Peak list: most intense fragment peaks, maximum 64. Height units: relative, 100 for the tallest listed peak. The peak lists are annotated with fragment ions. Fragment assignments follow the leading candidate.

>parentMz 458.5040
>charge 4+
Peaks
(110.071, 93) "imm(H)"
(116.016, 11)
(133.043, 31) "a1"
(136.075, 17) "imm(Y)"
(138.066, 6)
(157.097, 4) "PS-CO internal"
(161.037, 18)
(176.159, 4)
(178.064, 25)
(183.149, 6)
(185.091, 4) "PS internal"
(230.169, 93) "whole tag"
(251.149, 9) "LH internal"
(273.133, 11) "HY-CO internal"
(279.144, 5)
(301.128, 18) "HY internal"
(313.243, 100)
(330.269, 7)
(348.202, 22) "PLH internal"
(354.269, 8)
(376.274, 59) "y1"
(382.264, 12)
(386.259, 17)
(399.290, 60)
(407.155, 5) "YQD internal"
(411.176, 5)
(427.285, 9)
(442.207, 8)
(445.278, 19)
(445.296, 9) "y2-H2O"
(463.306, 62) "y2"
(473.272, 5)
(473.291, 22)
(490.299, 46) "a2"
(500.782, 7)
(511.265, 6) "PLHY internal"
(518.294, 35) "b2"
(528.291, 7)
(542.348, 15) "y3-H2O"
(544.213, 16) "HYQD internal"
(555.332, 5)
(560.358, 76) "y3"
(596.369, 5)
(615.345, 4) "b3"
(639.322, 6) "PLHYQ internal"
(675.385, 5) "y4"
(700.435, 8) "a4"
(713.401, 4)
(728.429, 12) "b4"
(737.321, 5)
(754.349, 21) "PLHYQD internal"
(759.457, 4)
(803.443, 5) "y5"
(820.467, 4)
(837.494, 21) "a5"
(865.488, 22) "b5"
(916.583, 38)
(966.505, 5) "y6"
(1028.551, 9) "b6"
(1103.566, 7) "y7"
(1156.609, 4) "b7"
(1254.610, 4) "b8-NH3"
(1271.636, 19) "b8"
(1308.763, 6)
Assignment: C(cam)K(tmt)PLHYQDPSK(tmt)
Match probability: 99%
Next best: none
Modified residues: carbamidomethylation on C1, a TMT 6/10/11-plex tag on K2 and a TMT 6/10/11-plex tag on K11
Elemental formula: C76[13C]8H133N19[15N]2O22S
Precursor mass error: +0.3 ppm
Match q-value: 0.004
From protein: Laminin subunit beta-1 (NEMVEDRAFT_v1g187372, A7S9X8)
Protein positions: 362-372
Species: Nematostella vectensis
Observed mass: 1829.987 Da

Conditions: This one is from Nematostella vectensis. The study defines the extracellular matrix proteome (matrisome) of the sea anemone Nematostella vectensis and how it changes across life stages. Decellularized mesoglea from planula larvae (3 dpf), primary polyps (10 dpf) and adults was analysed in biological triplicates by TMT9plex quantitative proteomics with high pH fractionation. Conditions of this sample: material: decellularized mesoglea (extracellular matrix). The protease here was trypsin. The experiment used Q Exactive as its mass spectrometer.